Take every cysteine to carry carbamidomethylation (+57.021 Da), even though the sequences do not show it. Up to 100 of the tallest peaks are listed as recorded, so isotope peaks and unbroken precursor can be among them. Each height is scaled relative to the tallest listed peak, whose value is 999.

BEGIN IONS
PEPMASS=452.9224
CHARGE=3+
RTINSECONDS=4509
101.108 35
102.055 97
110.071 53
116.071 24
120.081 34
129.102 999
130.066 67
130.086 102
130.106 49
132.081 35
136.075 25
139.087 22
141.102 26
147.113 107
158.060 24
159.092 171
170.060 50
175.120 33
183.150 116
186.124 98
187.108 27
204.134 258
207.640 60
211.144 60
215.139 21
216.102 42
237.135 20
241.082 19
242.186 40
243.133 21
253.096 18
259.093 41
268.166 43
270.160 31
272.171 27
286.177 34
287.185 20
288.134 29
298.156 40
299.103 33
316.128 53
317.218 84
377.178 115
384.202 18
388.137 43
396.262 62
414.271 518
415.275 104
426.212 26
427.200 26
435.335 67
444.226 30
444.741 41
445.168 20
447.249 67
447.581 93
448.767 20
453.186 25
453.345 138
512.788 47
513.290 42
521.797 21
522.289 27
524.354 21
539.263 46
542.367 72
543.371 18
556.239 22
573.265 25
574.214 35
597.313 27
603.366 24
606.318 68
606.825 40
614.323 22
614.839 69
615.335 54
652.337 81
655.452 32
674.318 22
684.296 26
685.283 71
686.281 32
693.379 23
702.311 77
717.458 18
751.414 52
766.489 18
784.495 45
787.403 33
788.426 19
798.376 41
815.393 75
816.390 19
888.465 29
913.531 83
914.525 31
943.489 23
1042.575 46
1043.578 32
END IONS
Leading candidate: KWEEELKPLGK
Chance of being right: 99%
Close rivals: -
Mods: none
Elemental formula: C63H101N15O18
Precursor error: +0.3 ppm
Explained intensity: 77%
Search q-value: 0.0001
Protein: Mitochondrial escape protein 2 (YME2, P32843)
Observed mass: 1355.745 Da
Order taken from the database: none
Labelled peaks:
m/z 101.108: a1
m/z 102.055: immonium E
m/z 129.102: y1-H2O
m/z 130.086: y1-NH3
m/z 130.106: y1-H2O iso1
m/z 147.113: y1
m/z 159.092: immonium W
m/z 183.150: internal-PL-CO
m/z 186.124: y2-H2O
m/z 187.108: y2-NH3
m/z 204.134: y2
m/z 207.640: y4(2+)
m/z 211.144: internal-PL
m/z 215.139: internal-EL-CO
m/z 241.082: internal-EE-H2O
m/z 242.186: internal-LK
m/z 243.133: internal-EL
m/z 259.093: internal-EE
m/z 268.166: internal-PLG
m/z 287.185: a2
m/z 288.134: internal-WE-CO
m/z 298.156: b2-NH3
m/z 316.128: internal-WE
m/z 317.218: y3
m/z 388.137: internal-EEE
m/z 396.262: y4-H2O
m/z 414.271: y4
m/z 415.275: y4 iso1
m/z 426.212: b3-H2O
m/z 427.200: b3-NH3
m/z 444.226: b3
m/z 447.249: p-NH3(3+)
m/z 447.581: p-NH3(3+) iso1
m/z 512.788: y9-H2O(2+)
m/z 513.290: y9-H2O(2+) iso1
m/z 521.797: y9(2+)
m/z 542.367: y5
m/z 543.371: y5 iso1
m/z 556.239: b4-NH3
m/z 573.265: b4
m/z 574.214: internal-WEEE
m/z 597.313: b10-NH3(2+)
m/z 606.318: y10-NH3(2+)
m/z 606.825: y10-NH3(2+) iso1
m/z 614.839: y10(2+)
m/z 615.335: y10(2+) iso1
m/z 655.452: y6
m/z 674.318: a5
m/z 684.296: b5-H2O
m/z 685.283: b5-NH3
m/z 686.281: b5-NH3 iso1
m/z 702.311: b5
m/z 766.489: y7-H2O
m/z 784.495: y7
m/z 787.403: a6
m/z 798.376: b6-NH3
m/z 815.393: b6
m/z 816.390: b6 iso1
m/z 913.531: y8
m/z 943.489: b7
m/z 1042.575: y9
m/z 1043.578: y9 iso1

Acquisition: The sample was taken from Saccharomyces cerevisiae. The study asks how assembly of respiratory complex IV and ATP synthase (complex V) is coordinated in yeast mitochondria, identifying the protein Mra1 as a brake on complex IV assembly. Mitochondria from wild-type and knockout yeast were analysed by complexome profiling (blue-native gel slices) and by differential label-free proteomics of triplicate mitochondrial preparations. Conditions of this sample: material: mitochondria. Cleaved with trypsin. Instrument = Orbitrap Exploris 480.